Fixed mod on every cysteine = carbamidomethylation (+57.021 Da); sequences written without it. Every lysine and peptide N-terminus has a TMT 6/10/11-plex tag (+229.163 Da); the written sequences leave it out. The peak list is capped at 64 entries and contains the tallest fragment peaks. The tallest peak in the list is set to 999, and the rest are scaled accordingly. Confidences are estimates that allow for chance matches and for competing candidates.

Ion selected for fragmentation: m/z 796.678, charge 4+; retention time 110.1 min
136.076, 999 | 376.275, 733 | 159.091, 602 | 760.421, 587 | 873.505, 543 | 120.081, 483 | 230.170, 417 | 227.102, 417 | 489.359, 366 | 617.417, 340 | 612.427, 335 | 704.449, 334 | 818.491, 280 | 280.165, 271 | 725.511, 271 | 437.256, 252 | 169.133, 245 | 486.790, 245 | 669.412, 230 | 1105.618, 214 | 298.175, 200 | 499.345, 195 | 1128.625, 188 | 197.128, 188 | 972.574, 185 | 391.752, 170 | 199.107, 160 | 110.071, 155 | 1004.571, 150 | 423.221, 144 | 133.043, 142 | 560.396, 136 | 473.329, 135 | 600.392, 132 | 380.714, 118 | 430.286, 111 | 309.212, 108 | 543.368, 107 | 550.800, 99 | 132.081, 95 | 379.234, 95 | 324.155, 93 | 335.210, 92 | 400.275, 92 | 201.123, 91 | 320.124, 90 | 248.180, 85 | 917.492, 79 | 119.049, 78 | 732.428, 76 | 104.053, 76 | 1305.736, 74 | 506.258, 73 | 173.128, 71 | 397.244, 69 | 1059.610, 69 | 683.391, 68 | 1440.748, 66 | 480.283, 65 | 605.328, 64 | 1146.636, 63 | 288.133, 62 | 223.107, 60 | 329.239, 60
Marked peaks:
- 104.053: M immonium
- 133.043: C(cam) immonium
- 136.076: Y immonium
- 159.091: W immonium
- 169.133: internal-PV-CO
- 173.128: internal-VT-CO
- 197.128: internal-PV
- 199.107: internal-PE-CO
- 201.123: internal-VT
- 227.102: internal-PE
- 230.170: cleaved tag
- 280.165: internal-PVT-H2O
- 288.133: internal-TW
- 298.175: internal-PVT
- 309.212: y4++
- 324.155: internal-PEP
- 329.239: b1+
- 376.275: y1+
- 397.244: internal-PVTV
- 423.221: internal-PEPV
- 430.286: b2+
- 489.359: y2+
- 543.368: b3+
- 560.396: y3+
- 600.392: b4+
- 617.417: y4+
- 704.449: y5+
- 732.428: a5+
- 760.421: b5+
- 818.491: y6+
- 873.505: b6+
- 972.574: b7+
- 1004.571: y7+
- 1059.610: b8+
- 1105.618: y8+
- 1128.625: b9-H2O+
- 1146.636: b9+
- 1305.736: y10+
Match: VTLGCLVSSYM[Oxidation]PEPVTVTWNSGALK (low, 60%); VTLGCLVSSYMPEP[Oxidation]VTVTWNSGALK (very low, 20%); VTLGCLVSSYMP[Oxidation]EPVTVTWNSGALK (very low, 20%)
Positional isomers that this scan does not fully resolve.
Measured neutral mass: 3182.683 Da

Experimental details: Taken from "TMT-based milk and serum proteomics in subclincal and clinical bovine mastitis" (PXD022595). Derived from Bos taurus. Recorded for this sample: material: serum. Cleaved with trypsin. Tandem mass spectra were obtained on Q Exactive.